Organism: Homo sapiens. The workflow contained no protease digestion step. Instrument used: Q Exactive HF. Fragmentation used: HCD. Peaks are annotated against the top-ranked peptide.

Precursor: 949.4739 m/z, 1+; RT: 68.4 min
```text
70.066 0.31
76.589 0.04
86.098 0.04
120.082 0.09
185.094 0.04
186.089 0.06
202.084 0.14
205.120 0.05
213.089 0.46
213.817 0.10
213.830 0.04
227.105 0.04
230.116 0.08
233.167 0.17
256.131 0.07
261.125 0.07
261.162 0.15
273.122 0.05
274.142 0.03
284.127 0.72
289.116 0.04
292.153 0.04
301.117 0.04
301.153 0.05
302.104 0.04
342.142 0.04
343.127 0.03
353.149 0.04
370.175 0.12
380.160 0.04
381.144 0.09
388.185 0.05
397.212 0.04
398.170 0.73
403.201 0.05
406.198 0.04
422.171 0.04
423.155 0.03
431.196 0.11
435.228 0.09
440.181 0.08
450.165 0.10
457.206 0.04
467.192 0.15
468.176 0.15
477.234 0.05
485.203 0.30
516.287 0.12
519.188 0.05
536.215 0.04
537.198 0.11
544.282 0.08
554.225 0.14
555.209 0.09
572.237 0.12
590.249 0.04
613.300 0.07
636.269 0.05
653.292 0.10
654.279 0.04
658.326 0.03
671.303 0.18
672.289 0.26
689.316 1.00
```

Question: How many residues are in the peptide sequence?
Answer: It has 9 residues.

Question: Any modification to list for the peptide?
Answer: No, there is none to report.

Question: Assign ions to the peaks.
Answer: 205.12 is y2, 292.15 is y3, 406.20 is y4, 477.23 is y5, 689.32 is y7, 261.16 is b2, 544.28 is b5, 658.33 is b6, 274.14 is y3-H2O, 388.19 is y4-H2O, 671.30 is y7-H2O, 672.29 is y7-NH3, 233.17 is a2, 516.29 is a5, 273.12 is int(ANS), 284.13 is int(PDA), 289.12 is int(NSS), 301.12 is int(DAN), 397.21 is int(LPDA), 398.17 is int(PDAN), 485.20 is int(PDANS), 572.24 is int(PDANSS), 70.07 is immonium P, 86.10 is immonium L/I, 120.08 is immonium F

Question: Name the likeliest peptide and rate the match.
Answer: {"FLPDANSSV": "99%"}

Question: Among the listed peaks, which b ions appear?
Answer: b2, b5 and b6.

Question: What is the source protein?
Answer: Paired amphipathic helix protein Sin3a (SIN3A, Q96ST3), residues 379 to 387.

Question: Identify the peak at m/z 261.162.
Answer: The peak at m/z 261.162 is b2: the first 2 residues (FL), charge 1+.

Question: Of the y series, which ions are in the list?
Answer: y2, y3, y4, y5 and y7.